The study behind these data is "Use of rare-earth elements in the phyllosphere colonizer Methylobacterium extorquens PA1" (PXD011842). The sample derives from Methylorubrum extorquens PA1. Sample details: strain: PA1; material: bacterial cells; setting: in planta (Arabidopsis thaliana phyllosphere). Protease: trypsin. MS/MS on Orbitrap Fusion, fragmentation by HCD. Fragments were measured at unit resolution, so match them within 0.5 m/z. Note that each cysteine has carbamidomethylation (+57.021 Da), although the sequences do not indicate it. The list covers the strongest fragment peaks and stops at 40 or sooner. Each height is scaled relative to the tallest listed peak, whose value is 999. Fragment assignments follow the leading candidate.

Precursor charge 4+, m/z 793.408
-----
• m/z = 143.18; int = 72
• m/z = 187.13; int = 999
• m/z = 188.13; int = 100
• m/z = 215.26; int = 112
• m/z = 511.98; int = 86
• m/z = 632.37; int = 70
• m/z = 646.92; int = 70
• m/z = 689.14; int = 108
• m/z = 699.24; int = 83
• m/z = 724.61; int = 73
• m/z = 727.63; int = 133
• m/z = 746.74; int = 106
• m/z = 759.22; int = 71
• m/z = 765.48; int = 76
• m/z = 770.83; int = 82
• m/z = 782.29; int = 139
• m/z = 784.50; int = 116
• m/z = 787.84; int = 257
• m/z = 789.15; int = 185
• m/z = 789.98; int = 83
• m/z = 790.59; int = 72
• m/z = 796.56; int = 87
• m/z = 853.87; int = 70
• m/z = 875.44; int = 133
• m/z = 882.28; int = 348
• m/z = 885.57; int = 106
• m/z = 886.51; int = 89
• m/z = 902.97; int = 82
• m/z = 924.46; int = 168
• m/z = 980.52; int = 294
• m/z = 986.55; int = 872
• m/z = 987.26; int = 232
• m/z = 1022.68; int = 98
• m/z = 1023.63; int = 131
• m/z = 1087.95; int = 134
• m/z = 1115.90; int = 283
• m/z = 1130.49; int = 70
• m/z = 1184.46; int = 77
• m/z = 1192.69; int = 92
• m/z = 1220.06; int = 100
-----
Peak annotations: y6 (699.24), y7 (885.57), y8 (1022.68), y8 2+ (511.98), y10 (1192.69), y11 2+ (632.37), y12 2+ (689.14), y13 2+ (746.74), y15 2+ (853.87), y16 2+ (882.28), y21 2+ (1115.90), y22 2+ (1184.46), y23 2+ (1220.06), y25 3+ (875.44), y28 3+ (986.55), b2 (215.26), b15-H2O 2+ (724.61), a2 (187.13), y26 3+ or b9-NH3 (924.46), b10-H2O or y28-H2O 3+ (980.52), parent-H2O 4+ (789.15)
Ranking: {"TIGEFNAAHGPEAIGLTDLAAVHWNLEAPR": "high, 99%"}
Mods: none; Matched intensity: 68%; Taxon: Methylorubrum extorquens; Stretches of unproven order: T1-I2, G3-F5, N6-A7, G10-I14, L16-T17, A21-V22, N25-R30